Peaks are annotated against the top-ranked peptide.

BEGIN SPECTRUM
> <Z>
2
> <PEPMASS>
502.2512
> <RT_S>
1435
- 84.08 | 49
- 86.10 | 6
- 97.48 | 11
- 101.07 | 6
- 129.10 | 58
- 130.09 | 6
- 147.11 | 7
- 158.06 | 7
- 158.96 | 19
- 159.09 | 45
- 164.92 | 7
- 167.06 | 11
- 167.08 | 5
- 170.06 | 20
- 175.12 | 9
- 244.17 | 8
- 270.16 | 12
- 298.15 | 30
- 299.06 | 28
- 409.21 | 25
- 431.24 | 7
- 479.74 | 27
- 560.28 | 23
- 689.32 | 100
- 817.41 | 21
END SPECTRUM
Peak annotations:
84.08 → K-NH3 immonium
101.07 → Q immonium
159.09 → W immonium
175.12 → y1
298.15 → b2-NH3
409.21 → y6 2+
431.24 → y3
560.28 → y4
689.32 → y5
817.41 → y6
Suggested sequence: WKEEQQR
Confidence: 99%
Modifications: none | Calculated monoisotopic mass: 1002.4883 Da | Bond coverage: 5 of 6 | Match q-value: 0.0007 | Protein match: tRNA (carboxymethyluridine(34)-5-O)-methyltransferase (TRM9, P49957) | Protein's organism: Saccharomyces cerevisiae

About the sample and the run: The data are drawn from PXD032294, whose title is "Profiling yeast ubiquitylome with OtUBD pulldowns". Source organism: Saccharomyces cerevisiae. The sample: material: whole cell lysate, affinity pulldown eluate; medium: YPD; time: mid-exponential phase. Proteolysis was carried out with trypsin. The data come from Q Exactive.